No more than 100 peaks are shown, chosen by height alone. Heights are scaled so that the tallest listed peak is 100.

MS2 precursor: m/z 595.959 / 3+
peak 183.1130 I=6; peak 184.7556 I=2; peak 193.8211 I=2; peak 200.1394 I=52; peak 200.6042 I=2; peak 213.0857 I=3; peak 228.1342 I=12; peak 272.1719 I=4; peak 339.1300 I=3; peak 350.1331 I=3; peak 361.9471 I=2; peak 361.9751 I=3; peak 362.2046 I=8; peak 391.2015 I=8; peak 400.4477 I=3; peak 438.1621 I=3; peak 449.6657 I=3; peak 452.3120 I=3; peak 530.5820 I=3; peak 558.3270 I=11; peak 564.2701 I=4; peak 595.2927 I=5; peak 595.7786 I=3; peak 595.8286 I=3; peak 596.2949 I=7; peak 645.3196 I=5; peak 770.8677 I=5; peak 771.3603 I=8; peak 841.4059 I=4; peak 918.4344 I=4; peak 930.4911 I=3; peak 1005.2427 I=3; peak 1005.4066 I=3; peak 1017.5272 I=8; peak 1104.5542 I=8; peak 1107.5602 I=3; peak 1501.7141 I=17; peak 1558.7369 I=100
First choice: NIGPDNASSKDEPVSQK
Match confidence: 99%
Intensity explained: 73%
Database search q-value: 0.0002
Precursor neutral mass: 1784.855 Da
Order taken from the database: N1-I2, P4-D5, N6-A7, K10-E12, P13-V14, S15-K17
Fragment annotation: 200.1394 [a2]; 213.0857 [int. PD]; 228.1342 [b2]; 362.2046 [y3]; 558.3270 [y5]; 645.3196 [y12^2]; 770.8677 [y15-18^2]; 771.3603 [y15-17^2]; 930.4911 [y8]; 1017.5272 [y9]; 1104.5542 [y10]; 1501.7141 [y14]; 1558.7369 [y15]

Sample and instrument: The sample was obtained from Saccharomyces cerevisiae. The study asks whether structural motifs in yeast nucleoporins drive co-translational assembly of nuclear pore subcomplexes. Quantitative mass spectrometry of StrepII-tagged Nsp1 pull-downs compared complex composition between Nup57 wild-type and Nup57 mutant strains (alpha-beta domain deletion and CCS1 chimeras with Nup82). Sample conditions: material: affinity pull-down eluate. The enzyme used for digestion was trypsin. The instrument in this experiment was Orbitrap Fusion Lumos. Peaks come from MaxQuant's processed lists, in which most multiply charged fragments are given as 1+.